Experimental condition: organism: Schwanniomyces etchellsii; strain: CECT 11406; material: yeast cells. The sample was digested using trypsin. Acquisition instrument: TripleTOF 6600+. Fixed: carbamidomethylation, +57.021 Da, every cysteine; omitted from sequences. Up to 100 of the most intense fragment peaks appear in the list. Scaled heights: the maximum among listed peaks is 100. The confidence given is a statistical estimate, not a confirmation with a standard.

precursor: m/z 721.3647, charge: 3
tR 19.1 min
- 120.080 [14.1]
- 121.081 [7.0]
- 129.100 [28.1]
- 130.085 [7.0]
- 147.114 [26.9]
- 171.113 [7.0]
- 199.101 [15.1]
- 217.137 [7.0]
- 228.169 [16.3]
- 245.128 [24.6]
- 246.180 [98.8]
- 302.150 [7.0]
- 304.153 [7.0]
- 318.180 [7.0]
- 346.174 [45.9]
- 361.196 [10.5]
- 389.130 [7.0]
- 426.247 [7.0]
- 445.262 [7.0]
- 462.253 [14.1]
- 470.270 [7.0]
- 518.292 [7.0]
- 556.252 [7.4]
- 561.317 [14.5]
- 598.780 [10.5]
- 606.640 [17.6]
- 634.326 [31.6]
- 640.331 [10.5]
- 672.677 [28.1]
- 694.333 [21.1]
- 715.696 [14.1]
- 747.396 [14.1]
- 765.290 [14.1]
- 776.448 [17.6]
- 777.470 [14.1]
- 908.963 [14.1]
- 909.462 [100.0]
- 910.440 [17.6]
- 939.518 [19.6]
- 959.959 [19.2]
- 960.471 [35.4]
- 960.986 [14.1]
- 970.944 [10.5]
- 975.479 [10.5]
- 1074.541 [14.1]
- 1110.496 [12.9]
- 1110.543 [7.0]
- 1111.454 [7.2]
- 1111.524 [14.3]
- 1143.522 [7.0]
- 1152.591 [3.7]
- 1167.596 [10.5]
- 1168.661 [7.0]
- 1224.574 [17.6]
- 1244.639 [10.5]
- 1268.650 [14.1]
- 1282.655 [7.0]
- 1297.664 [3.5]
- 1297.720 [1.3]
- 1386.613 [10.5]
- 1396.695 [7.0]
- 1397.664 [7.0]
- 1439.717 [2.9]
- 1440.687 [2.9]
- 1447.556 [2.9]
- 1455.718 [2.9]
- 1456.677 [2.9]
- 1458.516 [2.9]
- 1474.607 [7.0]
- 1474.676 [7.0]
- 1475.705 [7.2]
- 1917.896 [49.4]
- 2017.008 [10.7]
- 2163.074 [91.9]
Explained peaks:
147.114 → y1 +K
246.180 → y2 +V
462.253 → y4 +TD
561.317 → y5 +V
776.448 → y7 +SK
939.518 → y8 +Y
470.270 → y8 2+
1282.655 → y11 +DDL
1396.695 → y12 +N
908.963 → y16 2+
245.128 → b2 +FP
346.174 → b3 +T
1110.496 → b10
1386.613 → b12 +LY
130.085 → y1-NH3
228.169 → y2-H2O
518.292 → y9-NH3 2+
217.137 → a2
318.180 → a3
715.696 → precursor-NH3 3+
120.080 → F immonium
Interpretation: FPTPVSHNDDLYSKVTDVK (0.99)
Mods: none; Theoretical neutral mass: 2161.0691 Da; Precursor mass error: +1.4 ppm; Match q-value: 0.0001; Neutral mass: 2161.072 Da; Residues the ladder does not order: F1-P2, P4-H7, S13-K14, T16-D17